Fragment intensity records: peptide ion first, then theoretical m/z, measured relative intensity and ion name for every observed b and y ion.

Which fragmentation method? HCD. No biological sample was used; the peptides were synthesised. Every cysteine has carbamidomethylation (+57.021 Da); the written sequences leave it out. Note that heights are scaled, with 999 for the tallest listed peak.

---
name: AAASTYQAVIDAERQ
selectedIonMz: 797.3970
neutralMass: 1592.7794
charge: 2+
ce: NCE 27
MZ: [143.081,147.076,214.119,301.151,303.178,402.198,432.220,503.257,565.262,596.801,618.284,647.325,690.841,693.320,726.360,731.368,764.357,830.437,863.426,901.474,976.510,1029.532,1091.537,1162.574,1192.596,1293.643,1380.675,1447.718,1451.713]
rel: [243,112,252,122,152,88,132,337,107,36,695,21,23,138,31,963,174,804,137,999,45,789,21,15,621,313,182,31,55]
annotation: ["b2","y1","b3","b4","y2","b5","y3","y4","b6","y10^2","y5","y11^2","y12^2","b7","y13^2","y6","b8","y7","b9","y8","b10","y9","b11","b12","y10","y11","y12","b14","y13"]

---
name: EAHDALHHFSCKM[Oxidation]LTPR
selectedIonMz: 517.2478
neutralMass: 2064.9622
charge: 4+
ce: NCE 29
MZ: [175.119,201.087,272.172,317.173,373.219,431.546,456.210,461.236,477.232,486.303,504.752,514.927,538.606,576.948,578.286,622.635,633.339,646.314,646.816,653.275,717.323,774.353]
rel: [195,170,440,235,524,876,317,169,341,999,365,138,187,359,780,538,634,217,439,224,372,245]
annotation: ["y1","b2","y2","y5^2","y3","y10^3","b8^2","y7^2","y11^3","y4","y8^2","y12^3","y13^3","y14^3","y9^2","y15^3","y5","y16^3","y10^2","b11^2","b12^2","b7"]

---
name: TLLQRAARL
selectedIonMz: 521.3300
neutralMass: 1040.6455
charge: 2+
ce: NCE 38
MZ: [132.102,215.139,288.203,293.693,328.223,342.214,357.722,359.240,414.264,430.277,455.783,456.282,470.806,612.383,683.420,714.437,754.457,827.521]
rel: [121,999,169,27,83,37,173,79,236,305,288,384,113,97,58,110,203,55]
annotation: ["y1","b2","y2","y5^2","b3","b6^2","y6^2","y3","y7^2","y4","b8^2","b4","y8^2","b5","b6","y6","b7","y7"]

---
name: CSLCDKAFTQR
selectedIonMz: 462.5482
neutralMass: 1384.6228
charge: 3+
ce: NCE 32
MZ: [175.119,248.070,303.178,361.154,375.716,404.225,433.230,513.245,551.294,569.787,613.303,622.331,750.426,865.453,1025.483]
rel: [999,234,133,122,121,586,187,930,983,461,444,957,253,345,135]
annotation: ["y1","b2","y2","b3","y6^2","y3","y7^2","y8^2","y4","y9^2","y10^2","y5","y6","y7","y8"]

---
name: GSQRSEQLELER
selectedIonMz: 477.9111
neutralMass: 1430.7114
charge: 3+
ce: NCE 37
MZ: [145.061,175.119,304.162,323.151,417.246,429.220,502.256,516.253,546.288,580.307,629.307,644.336,645.295,659.372,773.354,787.431,886.438]
rel: [137,716,202,63,753,106,16,87,999,63,84,232,466,557,464,112,29]
annotation: ["b2","y1","y2","b6^2","y3","b4","y8^2","b5","y4","y9^2","b11^2","y10^2","b6","y5","b7","y6","b8"]